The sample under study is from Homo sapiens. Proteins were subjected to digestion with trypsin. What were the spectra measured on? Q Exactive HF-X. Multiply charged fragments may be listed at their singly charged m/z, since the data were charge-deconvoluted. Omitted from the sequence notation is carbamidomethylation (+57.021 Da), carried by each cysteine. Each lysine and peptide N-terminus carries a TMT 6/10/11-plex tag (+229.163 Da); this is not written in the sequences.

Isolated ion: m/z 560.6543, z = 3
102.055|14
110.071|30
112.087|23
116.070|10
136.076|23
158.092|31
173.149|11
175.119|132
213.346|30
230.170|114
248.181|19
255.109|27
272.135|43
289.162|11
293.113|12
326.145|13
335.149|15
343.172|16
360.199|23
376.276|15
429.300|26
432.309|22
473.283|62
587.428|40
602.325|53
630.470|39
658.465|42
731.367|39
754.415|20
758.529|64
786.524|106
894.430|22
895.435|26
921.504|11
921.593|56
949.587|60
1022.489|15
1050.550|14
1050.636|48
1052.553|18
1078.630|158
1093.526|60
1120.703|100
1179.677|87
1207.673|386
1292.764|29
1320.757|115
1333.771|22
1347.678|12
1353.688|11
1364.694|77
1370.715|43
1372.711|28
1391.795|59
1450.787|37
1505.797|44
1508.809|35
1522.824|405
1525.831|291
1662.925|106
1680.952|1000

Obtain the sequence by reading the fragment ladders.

For the precursor at m/z 560.6543 in charge state 3+, the neutral mass is 1678.941 Da.

y-ion ladder, read starting at the C-terminus, from H2O plus a proton (19.018):
y1 175.119: +156.101 = R
y2 289.162: +114.043 = N
y3 360.199: +71.037 = A
y4 473.283: +113.084 = L/I
y5 602.325: +129.042 = E
y6 731.367: +129.042 = E
y7 894.430: +163.063 = Y
y8 1022.489: +128.059 = Q
y9 1093.526: +71.037 = A
Taking the last y ion from MH+ leaves 586.42 = K(+229.16) with the terminal +229.16

b fragments, read from the N-terminus, starting with one proton (1.007):
b1 587.428: +586.421 = K(+229.16) with the terminal +229.16
b2 658.465: +71.037 = A
b3 786.524: +128.059 = Q
b4 949.587: +163.063 = Y
b5 1078.630: +129.043 = E
b6 1207.673: +129.043 = E
b7 1320.757: +113.084 = L/I
b8 1391.795: +71.038 = A
Remainder from the last b ion to MH+ minus water: 270.14 = a gap that may be N + R (this step gives no order)

Match: KAQYEEIANR, calculated mass 1678.941 Da. Note that the steps do not separate L from I.

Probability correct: 0.99
Marked peaks: 102.06 is immonium E, 112.09 is immonium R-17, 136.08 is immonium Y, 158.09 is y1-17, 175.12 is y1, 230.17 is cleaved tag, 272.14 is y2-17, 289.16 is y2, 343.17 is y3-17, 360.20 is y3, 473.28 is y4, 587.43 is b1, 602.33 is y5, 630.47 is a2, 658.47 is b2, 731.37 is y6, 758.53 is a3, 786.52 is b3, 894.43 is y7, 921.59 is a4, 949.59 is b4, 1022.49 is y8, 1050.64 is a5, 1078.63 is b5, 1093.53 is y9, 1179.68 is a6, 1207.67 is b6, 1292.76 is a7, 1320.76 is b7, 1391.80 is b8